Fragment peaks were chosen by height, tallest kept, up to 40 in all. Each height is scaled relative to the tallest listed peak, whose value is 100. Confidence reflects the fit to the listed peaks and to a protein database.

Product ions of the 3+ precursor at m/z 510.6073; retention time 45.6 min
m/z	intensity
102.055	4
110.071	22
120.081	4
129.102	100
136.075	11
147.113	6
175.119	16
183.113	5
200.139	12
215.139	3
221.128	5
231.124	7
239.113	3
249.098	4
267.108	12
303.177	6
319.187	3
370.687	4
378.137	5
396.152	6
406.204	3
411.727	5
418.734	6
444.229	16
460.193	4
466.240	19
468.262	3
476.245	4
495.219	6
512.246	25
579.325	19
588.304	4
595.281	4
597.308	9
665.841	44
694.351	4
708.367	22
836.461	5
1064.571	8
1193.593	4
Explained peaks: 175.12 y1; 303.18 y2; 579.33 y4; 708.37 y5; 836.46 y6; 418.73 y6(2+); 597.31 y9(2+); 665.84 y10(2+); 444.23 y10(3+); 200.14 b2; 466.24 b4; 595.28 b5; 694.35 b6; 411.73 b7(2+); 476.25 b8(2+); 1064.57 b9; 588.30 y9-H2O(2+); 183.11 b2-NH3; 319.19 b3-H2O; 239.11 internal-HE-CO; 249.10 internal-HE-H2O; 267.11 internal-HE; 378.14 internal-HEE-H2O; 396.15 internal-HEE; 495.22 internal-HEEV; 102.06 imm. E; 110.07 imm. H; 136.08 imm. Y
Top candidate: AKHEEVKELYQR (confidence 0.99)
Mods: none; Theoretical neutral mass: 1528.7998 Da; Explained intensity: 63%; Observed mass: 1528.800 Da; Order not fixed by the main ion series: A1-K2

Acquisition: The sample was prepared from Homo sapiens. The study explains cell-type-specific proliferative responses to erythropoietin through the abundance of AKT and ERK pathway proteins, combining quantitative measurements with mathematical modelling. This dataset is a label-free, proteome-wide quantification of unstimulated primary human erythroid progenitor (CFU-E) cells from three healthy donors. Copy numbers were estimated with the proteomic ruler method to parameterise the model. Experimental condition: strain: primary erythroid progenitor (CFU-E) cells; material: whole cell lysate; clinical group: healthy donor; treatment: unstimulated, growth factor deprived; method: label-free LC-MS/MS, Q Exactive. Digestion was done with trypsin. Note that fragmentation was by HCD.